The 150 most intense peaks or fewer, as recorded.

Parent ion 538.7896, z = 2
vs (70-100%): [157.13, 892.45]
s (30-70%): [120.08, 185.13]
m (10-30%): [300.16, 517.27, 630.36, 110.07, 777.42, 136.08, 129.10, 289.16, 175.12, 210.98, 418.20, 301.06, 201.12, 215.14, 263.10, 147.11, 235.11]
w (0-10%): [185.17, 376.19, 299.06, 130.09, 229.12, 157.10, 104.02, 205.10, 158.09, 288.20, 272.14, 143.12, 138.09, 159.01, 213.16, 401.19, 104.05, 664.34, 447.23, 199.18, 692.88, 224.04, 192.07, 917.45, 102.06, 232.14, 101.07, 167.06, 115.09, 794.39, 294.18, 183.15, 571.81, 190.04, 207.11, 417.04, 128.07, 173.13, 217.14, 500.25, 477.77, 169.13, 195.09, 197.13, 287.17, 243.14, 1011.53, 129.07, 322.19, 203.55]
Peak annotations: y1 +R (175.12) | y2 +N (289.16) | y3 +E (418.20) | y4 +V (517.27) | y5 +L (630.36) | y6 +F (777.42) | y7 +D (892.45) | b2 +AI (185.13) | b3 +D (300.16) | b4 +F (447.23) | y1-NH3 (158.09) | y2-NH3 (272.14) | y4-NH3 (500.25) | a2 (157.13) | internal-LV-CO (185.17) | internal-ID-CO (201.12) | internal-LV (213.16) | internal-ID (229.12) | internal-DF-CO (235.11) | internal-DF (263.10) | internal-IDF (376.19) | E immonium (102.06) | F immonium (120.08)
Sequences that fit: {"AIDFLVENR": "confident"}
Molecular formula: C48H77N13O15
Calculated monoisotopic mass: 1075.5662 Da
Precursor error: -1.4 ppm
Explained intensity: 65%
Bonds covered: 7 of 8
Source protein: Trigger factor (tig, P80698)
Location: 416-424
Protein's organism: Bacillus subtilis
Observed mass: 1075.565 Da
Order not fixed by the main ion series: A1-I2

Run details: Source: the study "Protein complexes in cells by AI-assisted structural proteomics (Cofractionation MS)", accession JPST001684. The sample comes from Bacillus subtilis subsp. subtilis str. 168. Recorded for this sample: strain: 168. Cleavage enzyme: trypsin. Measured on Q Exactive.